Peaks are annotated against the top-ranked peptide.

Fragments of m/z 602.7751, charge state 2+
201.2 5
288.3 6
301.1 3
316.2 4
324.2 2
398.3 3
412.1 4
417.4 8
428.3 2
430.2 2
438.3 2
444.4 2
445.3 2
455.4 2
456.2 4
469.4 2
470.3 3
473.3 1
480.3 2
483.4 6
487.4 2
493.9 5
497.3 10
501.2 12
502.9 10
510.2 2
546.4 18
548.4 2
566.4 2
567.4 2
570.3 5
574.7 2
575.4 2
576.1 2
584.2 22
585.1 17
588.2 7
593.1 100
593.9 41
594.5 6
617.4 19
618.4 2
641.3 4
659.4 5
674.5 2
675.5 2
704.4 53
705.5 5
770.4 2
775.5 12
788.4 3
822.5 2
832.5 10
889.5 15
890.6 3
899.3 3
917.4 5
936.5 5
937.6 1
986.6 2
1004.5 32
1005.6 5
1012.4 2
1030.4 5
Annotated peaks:
ion	m/z
y3	417.4
y4	546.4
y5	617.4
y6	704.4
y7	775.5
y8	832.5
y9	889.5
y10	1004.5
y10++	502.9
y11++	567.4
b2	201.2
b3	316.2
b5	430.2
b6	501.2
b7	588.2
b8	659.4
b9	788.4
b10	917.4
b11	1030.4
b6-H2O	483.4
b7-H2O	570.3
b8-H2O	641.3
b9-H2O	770.4
b10-H2O	899.3
y5 isotope	618.4
y6 isotope	705.5
y9 isotope	890.6
y10 isotope	1005.6
Candidates, best first:
1. AEDGGASAEELR (prob. 99%)
Modifications: none
Elemental formula: C47H77N15O22
Calculated monoisotopic mass: 1203.5368 Da
Precursor error: -0.9 ppm
Cleavages seen: 11 of 11
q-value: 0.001
Residues the ladder does not order: none

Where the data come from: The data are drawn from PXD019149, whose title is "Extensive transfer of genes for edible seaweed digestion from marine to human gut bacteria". Species: Bacteroides thetaiotaomicron. The sample: strain: 3731. Proteolytic enzyme: trypsin. Recorded on LTQ Orbitrap Classic. Fragment masses are of low resolution, good to about 0.5 m/z.